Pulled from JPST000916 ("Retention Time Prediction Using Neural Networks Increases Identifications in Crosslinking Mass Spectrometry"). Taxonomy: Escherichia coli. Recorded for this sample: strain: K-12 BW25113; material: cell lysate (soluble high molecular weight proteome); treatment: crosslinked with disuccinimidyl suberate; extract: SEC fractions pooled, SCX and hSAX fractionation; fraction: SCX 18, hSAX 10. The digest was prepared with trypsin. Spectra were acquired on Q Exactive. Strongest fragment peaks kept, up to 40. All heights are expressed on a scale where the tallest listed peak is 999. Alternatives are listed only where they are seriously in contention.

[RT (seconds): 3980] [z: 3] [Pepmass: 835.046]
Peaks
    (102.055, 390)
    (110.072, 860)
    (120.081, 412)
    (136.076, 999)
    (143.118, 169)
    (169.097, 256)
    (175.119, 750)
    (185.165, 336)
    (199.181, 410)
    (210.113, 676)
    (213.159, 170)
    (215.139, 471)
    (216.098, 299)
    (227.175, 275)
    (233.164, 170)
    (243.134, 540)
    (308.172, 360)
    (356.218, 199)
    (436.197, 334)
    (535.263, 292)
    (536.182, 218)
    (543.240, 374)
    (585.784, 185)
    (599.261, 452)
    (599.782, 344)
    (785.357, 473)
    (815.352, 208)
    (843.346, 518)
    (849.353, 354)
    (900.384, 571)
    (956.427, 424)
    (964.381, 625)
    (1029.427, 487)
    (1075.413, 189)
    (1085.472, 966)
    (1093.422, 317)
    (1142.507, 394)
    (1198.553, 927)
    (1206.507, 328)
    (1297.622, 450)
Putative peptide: GLHPDC[Carbamidomethyl]YIELVIEDSYYNM[Oxidation]R, probability 99%
Theoretical neutral mass: 2502.1195 Da | Explained intensity: 84% | Cleavages seen: 12 of 19 | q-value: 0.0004 | Source protein: Peptidase T (pepT, P65804) | Observed mass: 2502.116 Da | Order not shown by the fragments: G1-H3, P4-Y7, S15-Y16, N18-M19
Fragment assignments: y1 at 175.119; y3 at 436.197; y4 at 599.261; y6 at 849.353; y7 at 964.381; y8 at 1093.422; y9 at 1206.507; b3 at 308.172; b7 at 843.346; b8 at 956.427; b9 at 1085.472; b9^2+ at 543.240; b10 at 1198.553; b10^2+ at 599.782; b11 at 1297.622; y4-64 at 535.263; y6-64 at 785.357; y7-64 at 900.384; y8-64 at 1029.427; y8-18 at 1075.413; y9-64 at 1142.507; a2 at 143.118; a7 at 815.352; int LV-28 at 185.165; int LV at 213.159; int IE-28 at 215.139; int IE at 243.134; int IEL at 356.218; int PDC[Carbamidomethyl]Y at 536.182; Imm-E at 102.055; Imm-H at 110.072; Imm-Y at 136.076